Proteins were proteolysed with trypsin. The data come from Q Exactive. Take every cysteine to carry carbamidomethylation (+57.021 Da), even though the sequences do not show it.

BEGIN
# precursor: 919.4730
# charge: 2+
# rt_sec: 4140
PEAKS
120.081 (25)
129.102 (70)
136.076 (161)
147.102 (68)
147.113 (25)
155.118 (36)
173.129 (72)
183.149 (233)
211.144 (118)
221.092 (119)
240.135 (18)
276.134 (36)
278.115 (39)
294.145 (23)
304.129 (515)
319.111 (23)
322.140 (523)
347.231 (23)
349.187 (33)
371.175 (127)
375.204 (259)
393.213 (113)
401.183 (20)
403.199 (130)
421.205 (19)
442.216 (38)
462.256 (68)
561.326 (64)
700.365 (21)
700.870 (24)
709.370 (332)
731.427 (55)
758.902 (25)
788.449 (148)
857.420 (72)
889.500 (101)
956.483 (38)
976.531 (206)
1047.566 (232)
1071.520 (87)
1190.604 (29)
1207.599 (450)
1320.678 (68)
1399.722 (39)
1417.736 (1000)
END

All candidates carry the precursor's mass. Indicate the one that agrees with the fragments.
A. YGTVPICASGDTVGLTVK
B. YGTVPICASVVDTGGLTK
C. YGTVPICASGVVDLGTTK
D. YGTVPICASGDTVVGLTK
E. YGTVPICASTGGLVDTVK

E (YGTVPICASTGGLVDTVK). Series b and y, matched ions: 13 for A, 12 for B, 12 for C, 12 for D and 17 for E.

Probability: 0.99
Annotation: 1417.736 -> y14, 322.140 -> b3, 304.129 -> b3-18, 1207.599 -> y12, 709.370 -> y14^2, 183.149 -> PI-28 internal, 1047.566 -> y11, 976.531 -> y10, 136.076 -> imm Y, 788.449 -> y8, 403.199 -> b4-18, 371.175 -> PIC internal, 221.092 -> b2, 211.144 -> PI internal, 393.213 -> a4, 889.500 -> y9, 129.102 -> y1-18, 462.256 -> y4, 1320.678 -> y13, 561.326 -> y5, 731.427 -> y7, 1399.722 -> y14-18, 147.113 -> y1, 758.902 -> y15^2, 700.870 -> y14-18^2 iso1, 347.231 -> y3, 294.145 -> a3, 700.365 -> y14-18^2, 421.205 -> b4